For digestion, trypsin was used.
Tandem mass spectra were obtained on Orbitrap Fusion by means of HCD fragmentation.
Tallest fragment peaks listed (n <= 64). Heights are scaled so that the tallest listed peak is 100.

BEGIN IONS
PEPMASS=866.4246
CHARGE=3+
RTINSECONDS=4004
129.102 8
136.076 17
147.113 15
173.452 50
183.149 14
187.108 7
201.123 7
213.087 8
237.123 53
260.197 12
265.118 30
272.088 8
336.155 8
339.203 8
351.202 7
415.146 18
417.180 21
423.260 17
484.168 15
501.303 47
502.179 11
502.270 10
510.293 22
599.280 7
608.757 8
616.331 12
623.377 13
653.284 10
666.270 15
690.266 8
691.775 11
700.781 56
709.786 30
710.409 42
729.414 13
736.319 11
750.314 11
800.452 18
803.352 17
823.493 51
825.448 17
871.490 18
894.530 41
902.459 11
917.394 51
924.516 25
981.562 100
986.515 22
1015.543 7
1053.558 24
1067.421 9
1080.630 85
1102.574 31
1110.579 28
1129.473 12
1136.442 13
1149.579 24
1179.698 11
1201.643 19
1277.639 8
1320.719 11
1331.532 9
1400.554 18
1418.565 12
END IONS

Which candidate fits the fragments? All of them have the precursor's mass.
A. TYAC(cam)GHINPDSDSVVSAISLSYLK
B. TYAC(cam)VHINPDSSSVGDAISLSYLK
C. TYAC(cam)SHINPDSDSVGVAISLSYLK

Answer: A

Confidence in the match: near certain, 99%
Fragment ions: {"y1-18": 129.10, "imm Y": 136.08, "y1": 147.11, "int SV": 187.11, "int IS": 201.12, "int PD": 213.09, "a2": 237.12, "y2": 260.20, "b2": 265.12, "b3": 336.16, "int PDSD": 415.15, "y3": 423.26, "int PDSDS": 502.18, "y4": 510.29, "b11^2": 608.76, "y5": 623.38, "b12^2": 666.27, "b6": 690.27, "b13-18^2": 700.78, "b13^2": 709.79, "y6": 710.41, "b14-18^2": 750.31, "b7": 803.35, "y7": 823.49, "y8": 894.53, "b8": 917.39, "y9": 981.56, "y10": 1080.63, "b10": 1129.47, "y11": 1179.70, "b12": 1331.53, "b13-18": 1400.55, "b13": 1418.57}
Likely interfering peptide: ETRPDLLVEGPIQYDAAIDPSVAK (3+, m/z 866.46): y5 501.30, b5 599.28, y6 616.33, y7 729.41, y8 800.45, b7 825.45, y9 871.49, b8 924.52, y10 986.52, b9 1053.56, b10 1110.58, y11 1149.58, y12 1277.64, b12 1320.72